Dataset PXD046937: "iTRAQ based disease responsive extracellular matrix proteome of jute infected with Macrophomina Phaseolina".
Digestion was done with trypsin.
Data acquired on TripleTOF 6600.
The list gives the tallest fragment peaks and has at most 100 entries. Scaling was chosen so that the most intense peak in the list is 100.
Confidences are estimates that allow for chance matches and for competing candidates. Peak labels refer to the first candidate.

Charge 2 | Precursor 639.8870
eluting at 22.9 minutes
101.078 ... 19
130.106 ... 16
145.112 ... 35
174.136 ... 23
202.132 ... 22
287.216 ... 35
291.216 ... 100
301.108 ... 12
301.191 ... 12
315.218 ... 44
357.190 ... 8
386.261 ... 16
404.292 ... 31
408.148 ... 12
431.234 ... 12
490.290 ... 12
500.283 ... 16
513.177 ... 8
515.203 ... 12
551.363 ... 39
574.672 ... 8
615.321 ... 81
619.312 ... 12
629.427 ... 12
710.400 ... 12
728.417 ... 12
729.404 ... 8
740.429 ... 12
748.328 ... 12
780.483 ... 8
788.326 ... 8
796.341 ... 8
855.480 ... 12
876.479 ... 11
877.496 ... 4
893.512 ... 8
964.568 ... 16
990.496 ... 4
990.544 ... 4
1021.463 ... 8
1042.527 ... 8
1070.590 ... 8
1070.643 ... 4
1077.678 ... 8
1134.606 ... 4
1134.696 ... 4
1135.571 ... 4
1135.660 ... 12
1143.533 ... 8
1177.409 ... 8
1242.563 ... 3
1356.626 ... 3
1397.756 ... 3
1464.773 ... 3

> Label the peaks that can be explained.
[(291.216, "y1"), (404.292, "y2"), (551.363, "y3"), (893.512, "y6"), (964.568, "y7"), (202.132, "b1"), (315.218, "b2"), (615.321, "b5"), (728.417, "b6"), (876.479, "y6-NH3"), (710.400, "b6-H2O"), (174.136, "a1"), (287.216, "a2")]

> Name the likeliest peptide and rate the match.
(itraq4)-GLANDIFIK(itraq4) (prob. 99%)

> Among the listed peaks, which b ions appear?
b1, b2, b5 and b6.

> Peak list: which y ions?
y1, y2, y3, y6 and y7.